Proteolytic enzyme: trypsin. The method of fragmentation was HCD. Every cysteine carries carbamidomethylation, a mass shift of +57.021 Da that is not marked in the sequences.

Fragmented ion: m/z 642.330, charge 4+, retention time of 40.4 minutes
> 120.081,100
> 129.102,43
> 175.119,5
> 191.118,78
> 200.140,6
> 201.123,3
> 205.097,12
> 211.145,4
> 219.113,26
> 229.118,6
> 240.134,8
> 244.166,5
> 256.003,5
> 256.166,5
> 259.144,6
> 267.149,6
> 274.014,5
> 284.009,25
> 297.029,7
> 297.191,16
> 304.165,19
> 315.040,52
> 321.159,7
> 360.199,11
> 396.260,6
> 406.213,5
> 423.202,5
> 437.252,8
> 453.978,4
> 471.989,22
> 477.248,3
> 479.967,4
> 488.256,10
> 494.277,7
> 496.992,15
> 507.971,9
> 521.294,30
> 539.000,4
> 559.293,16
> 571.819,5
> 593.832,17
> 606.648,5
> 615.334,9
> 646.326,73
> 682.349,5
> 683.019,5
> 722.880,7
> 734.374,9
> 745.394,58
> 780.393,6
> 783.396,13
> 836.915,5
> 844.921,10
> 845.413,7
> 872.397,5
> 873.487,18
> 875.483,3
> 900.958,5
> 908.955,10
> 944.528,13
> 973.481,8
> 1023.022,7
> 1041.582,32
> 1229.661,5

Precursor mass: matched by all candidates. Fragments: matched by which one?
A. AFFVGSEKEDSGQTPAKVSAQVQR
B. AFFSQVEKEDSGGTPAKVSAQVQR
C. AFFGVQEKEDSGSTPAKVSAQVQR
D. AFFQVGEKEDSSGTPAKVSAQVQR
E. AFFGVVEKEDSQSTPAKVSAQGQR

The answer is E.

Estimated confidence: very strong, 99%
Interpreted peaks:
120.081 immonium F
175.119 y1
191.118 a2
200.140 internal AK
201.123 internal VE-CO
205.097 internal FG
219.113 b2
229.118 internal VE
256.166 internal GVV
297.191 internal PAK
304.165 internal FGV
360.199 y3
396.260 internal PAKV
423.202 b4
437.252 y8^2
488.256 y4
521.294 y10^2
559.293 y5
571.819 y11^2
615.334 y12^2
646.326 y6
682.349 y19^3
722.880 y14^2
734.374 y21^3
745.394 y7
780.393 y15^2
783.396 y22^3
844.921 y16^2
873.487 y8
908.955 y17^2
944.528 y9
973.481 y18^2
1023.022 y19^2
1041.582 y10
1229.661 y12